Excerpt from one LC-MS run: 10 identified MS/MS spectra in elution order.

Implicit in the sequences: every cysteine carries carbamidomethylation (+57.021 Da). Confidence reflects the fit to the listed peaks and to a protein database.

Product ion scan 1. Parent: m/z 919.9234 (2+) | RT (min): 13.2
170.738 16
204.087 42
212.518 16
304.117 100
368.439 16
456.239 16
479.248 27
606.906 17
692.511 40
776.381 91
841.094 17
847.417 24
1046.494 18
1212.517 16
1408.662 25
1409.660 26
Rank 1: SSQGASSSTQAAPAESSASK
Confidence in the match: 0.90
Competing matches: -
Assigned peaks: 479.25 y5 | 776.38 y8 | 847.42 y9 | 1408.66 y15 | 304.12 internal ESS | 1409.66 y15 isotope

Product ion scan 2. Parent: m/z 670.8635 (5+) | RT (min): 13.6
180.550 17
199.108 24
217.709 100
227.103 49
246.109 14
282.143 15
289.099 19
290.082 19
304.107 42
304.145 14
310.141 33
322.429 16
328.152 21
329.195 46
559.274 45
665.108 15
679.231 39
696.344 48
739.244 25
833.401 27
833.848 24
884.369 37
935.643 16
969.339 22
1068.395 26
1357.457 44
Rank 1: CSCHGHTEVCEPETGACQECQHHTEGPR
Confidence in the match: 0.90
Competing matches: -
Assigned peaks: 329.20 y3 | 559.27 y5 | 696.34 y6 | 833.40 y7 | 833.85 y14 2+ | 884.37 y15 2+ | 739.24 b6 | 969.34 b8 | 1068.40 b9 | 1357.46 b11 | 679.23 b11 2+ | 199.11 internal EP-CO | 227.10 internal EP | 289.10 internal CQ | 290.08 internal CE | 310.14 internal PET-H2O | 328.15 internal PET

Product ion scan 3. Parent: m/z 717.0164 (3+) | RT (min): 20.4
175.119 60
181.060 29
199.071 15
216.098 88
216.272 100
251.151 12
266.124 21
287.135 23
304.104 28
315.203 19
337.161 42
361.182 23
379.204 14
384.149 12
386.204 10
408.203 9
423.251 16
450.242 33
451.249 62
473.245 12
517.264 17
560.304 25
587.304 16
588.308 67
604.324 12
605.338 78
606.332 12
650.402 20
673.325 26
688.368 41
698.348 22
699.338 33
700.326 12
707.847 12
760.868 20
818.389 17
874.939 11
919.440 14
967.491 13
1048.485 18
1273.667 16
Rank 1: SQANLDSCPFHNQPHLKR
Confidence in the match: 0.90
Competing matches: -
Assigned peaks: 175.12 y1 | 650.40 y5 | 1273.67 y10 | 760.87 y12 2+ | 818.39 y13 2+ | 874.94 y14 2+ | 967.49 y16 2+ | 216.10 b2 | 287.14 b3 | 199.07 b2-NH3 | 384.15 b4-NH3

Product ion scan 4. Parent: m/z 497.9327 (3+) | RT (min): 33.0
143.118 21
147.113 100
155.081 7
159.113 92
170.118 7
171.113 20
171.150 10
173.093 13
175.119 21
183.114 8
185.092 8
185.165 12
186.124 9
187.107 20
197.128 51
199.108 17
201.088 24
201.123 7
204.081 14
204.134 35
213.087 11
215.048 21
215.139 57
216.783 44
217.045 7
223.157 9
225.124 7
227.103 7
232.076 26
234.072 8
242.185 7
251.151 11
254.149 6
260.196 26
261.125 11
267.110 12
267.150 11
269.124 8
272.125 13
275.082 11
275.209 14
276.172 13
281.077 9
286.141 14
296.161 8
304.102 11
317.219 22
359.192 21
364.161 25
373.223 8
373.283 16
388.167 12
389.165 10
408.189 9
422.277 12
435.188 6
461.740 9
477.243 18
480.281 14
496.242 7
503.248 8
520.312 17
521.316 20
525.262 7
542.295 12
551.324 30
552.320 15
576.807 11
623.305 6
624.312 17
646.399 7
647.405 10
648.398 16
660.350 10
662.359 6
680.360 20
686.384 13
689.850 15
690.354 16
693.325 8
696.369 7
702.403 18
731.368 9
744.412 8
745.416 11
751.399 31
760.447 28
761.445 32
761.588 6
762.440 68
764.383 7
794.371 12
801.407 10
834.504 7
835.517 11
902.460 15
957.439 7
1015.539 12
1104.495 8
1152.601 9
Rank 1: IPEHLTDTYFKK
Confidence in the match: 0.90
Competing matches: -
Assigned peaks: 147.11 y1 | 275.21 y2 | 422.28 y3 | 686.38 y5 | 801.41 y6 | 902.46 y7 | 1015.54 y8 | 1152.60 y9 | 576.81 y9 2+ | 689.85 y11 2+ | 477.24 b4 | 690.35 y11 2+ isotope

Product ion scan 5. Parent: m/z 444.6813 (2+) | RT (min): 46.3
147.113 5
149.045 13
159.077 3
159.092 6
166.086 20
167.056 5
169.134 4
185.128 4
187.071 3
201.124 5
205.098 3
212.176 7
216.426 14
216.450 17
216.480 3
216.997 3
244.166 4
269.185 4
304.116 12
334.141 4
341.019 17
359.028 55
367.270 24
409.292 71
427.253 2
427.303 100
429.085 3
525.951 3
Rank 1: FGEASCAF
Confidence in the match: 0.90
Competing matches: -
Assigned peaks: 166.09 y1 | 205.10 b2 | 334.14 b3

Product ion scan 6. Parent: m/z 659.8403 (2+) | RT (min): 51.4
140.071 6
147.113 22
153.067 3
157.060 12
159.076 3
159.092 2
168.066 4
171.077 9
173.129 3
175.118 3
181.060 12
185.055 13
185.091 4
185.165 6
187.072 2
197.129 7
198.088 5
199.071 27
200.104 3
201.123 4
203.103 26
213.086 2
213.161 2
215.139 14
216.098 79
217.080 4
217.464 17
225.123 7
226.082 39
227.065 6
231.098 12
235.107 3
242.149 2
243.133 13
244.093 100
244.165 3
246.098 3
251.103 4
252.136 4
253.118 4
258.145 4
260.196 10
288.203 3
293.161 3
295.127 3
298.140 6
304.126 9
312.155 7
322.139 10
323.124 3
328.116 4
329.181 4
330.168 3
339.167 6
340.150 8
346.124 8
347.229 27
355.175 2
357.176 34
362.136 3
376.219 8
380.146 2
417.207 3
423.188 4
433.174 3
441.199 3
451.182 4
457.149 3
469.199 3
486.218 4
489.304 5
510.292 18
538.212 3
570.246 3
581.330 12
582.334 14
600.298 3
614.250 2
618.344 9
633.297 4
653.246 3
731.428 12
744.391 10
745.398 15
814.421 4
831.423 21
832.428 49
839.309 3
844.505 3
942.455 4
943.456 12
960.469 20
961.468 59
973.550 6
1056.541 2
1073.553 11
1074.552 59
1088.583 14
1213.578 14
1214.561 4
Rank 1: TEDELLEITQK
Confidence in the match: 0.90
Competing matches: -
Assigned peaks: 147.11 y1 | 376.22 y3 | 489.30 y4 | 618.34 y5 | 731.43 y6 | 844.51 y7 | 973.55 y8 | 1088.58 y9 | 231.10 b2 | 346.12 b3 | 943.46 b8 | 258.15 y2-NH3 | 213.09 b2-H2O | 328.12 b3-H2O | 457.15 b4-H2O | 570.25 b5-H2O | 203.10 a2

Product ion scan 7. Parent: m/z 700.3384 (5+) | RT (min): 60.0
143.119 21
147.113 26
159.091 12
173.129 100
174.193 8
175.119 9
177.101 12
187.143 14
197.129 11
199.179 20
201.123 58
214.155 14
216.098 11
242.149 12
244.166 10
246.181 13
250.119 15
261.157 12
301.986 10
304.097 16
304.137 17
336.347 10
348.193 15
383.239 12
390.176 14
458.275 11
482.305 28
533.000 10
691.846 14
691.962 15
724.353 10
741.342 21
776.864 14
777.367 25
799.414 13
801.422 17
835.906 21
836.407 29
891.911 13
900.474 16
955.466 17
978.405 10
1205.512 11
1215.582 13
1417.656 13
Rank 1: SLFPSHPHSAYEQAFQGDESVRIDAMDVHVK
Confidence in the match: 0.90
Competing matches: -
Assigned peaks: 147.11 y1 | 246.18 y2 | 383.24 y3 | 482.31 y4 | 799.41 y7 | 835.91 y15 2+ | 201.12 b2 | 348.19 b3 | 741.34 b13 2+ | 776.86 b14 2+ | 173.13 a2 | 261.16 internal LF | 777.37 b14 2+ isotope | 836.41 y15 2+ isotope

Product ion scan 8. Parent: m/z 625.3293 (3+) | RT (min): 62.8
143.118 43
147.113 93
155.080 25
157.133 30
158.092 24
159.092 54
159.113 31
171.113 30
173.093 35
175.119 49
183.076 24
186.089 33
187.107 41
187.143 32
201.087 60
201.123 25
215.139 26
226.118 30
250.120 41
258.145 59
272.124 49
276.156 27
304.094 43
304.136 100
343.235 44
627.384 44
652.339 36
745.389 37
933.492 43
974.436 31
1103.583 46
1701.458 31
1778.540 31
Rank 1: EAALSVAEAVADKTELEK
Confidence in the match: 0.90
Competing matches: -
Assigned peaks: 147.11 y1 | 276.16 y2 | 933.49 y8 | 1103.58 y10 | 652.34 y12 2+ | 745.39 y14 2+ | 201.09 b2 | 272.12 b3 | 258.15 y2-H2O | 183.08 b2-H2O | 173.09 a2

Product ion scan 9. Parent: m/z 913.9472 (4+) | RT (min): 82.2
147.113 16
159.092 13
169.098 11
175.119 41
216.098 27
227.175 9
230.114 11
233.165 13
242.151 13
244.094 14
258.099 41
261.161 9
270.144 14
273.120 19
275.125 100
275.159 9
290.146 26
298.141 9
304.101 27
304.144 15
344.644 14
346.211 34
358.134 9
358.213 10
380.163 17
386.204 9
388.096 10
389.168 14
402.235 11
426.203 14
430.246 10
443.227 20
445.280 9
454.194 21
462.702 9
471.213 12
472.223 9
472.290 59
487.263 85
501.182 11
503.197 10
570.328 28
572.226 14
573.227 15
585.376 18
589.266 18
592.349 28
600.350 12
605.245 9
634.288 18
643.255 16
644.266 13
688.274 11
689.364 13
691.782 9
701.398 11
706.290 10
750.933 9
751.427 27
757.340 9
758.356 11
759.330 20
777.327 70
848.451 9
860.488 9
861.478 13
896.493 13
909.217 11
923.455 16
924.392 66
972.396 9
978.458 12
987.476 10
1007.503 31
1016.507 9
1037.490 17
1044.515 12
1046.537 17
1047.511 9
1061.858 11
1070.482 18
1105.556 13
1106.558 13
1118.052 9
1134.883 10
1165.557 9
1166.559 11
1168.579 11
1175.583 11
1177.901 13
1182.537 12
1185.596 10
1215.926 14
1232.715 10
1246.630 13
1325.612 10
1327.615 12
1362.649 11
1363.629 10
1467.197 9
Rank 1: GGENIYPAELEDFFHTHPQVQEVQVVGVKDDR
Confidence in the match: 0.90
Competing matches: -
Assigned peaks: 175.12 y1 | 290.15 y2 | 689.36 y6 | 848.45 y15 2+ | 244.09 b3 | 358.13 b4 | 471.21 b5 | 634.29 b6 | 1044.52 b10 | 273.12 y2-NH3 | 386.20 y7-NH3 2+ | 454.19 b5-NH3 | 216.10 a3 | 443.23 a5 | 1016.51 a10

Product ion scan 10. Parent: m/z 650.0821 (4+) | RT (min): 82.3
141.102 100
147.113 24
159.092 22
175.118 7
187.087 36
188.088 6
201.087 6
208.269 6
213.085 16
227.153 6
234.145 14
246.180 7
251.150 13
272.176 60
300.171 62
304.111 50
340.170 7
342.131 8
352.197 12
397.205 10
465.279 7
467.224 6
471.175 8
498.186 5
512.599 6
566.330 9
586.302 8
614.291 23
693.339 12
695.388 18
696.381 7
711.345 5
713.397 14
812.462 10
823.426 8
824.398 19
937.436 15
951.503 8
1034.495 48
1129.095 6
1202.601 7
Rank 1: TIHLTFVPDEEIGGHQGMELFVK
Confidence in the match: 0.90
Competing matches: -
Assigned peaks: 147.11 y1 | 246.18 y2 | 823.43 y7 | 951.50 y8 | 1202.60 y11 | 352.20 b3 | 465.28 b4 | 566.33 b5 | 713.40 b6 | 812.46 b7 | 695.39 b6-H2O
Apparently also in the isolation window: LWFTLDHPPEGWAYSK, charge 3, m/z 649.65; its peaks: 234.15 y2 | 300.17 b2 | 397.21 y3 | 711.35 y6 | 937.44 y8 | 1034.50 y9

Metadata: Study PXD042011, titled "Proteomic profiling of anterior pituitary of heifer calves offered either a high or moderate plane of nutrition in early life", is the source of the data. Source species: Bos taurus. The study asks how an enhanced plane of nutrition in early life affects the anterior pituitary proteome of heifer calves. Calves were fed a high or moderate plane of nutrition from 3 to 21 weeks of age. Anterior pituitary tissue was then harvested for label-free proteomics. Sample conditions: material: anterior pituitary; time: 21 weeks of age. The peptides come from proteins digested with trypsin. Peptides were fragmented with HCD and the spectra were recorded on Q Exactive HF.